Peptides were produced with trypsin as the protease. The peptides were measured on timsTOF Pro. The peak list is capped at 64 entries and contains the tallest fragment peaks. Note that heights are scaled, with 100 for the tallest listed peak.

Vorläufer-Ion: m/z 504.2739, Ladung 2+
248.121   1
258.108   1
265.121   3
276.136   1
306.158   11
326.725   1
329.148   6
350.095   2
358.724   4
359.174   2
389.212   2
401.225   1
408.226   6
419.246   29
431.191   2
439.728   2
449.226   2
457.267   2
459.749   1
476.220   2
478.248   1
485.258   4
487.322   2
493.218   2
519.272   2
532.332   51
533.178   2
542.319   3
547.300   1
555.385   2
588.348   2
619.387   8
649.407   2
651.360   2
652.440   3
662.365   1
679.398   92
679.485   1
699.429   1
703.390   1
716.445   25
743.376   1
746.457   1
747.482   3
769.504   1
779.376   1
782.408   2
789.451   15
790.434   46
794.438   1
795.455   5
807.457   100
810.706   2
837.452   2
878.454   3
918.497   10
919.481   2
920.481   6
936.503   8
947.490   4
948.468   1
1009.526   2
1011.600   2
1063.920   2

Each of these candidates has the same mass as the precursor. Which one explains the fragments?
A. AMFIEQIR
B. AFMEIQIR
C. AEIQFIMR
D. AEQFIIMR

Candidate D, AEQFIIMR. Match counts for b and y ions: 1 for A, 1 for B, 4 for C and 8 for D.

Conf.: 0.99
Peak annotations:
y2: 306.158
y3: 419.246
y4: 532.332
y5: 679.398
y6: 807.457
y7: 936.503
b3: 329.148
b4: 476.220
y5-NH3: 662.365
y6-NH3: 790.434
y7-H2O: 918.497
y7-NH3: 919.481
y7-H2O++: 459.749
int(EQ): 258.108
int(QF): 276.136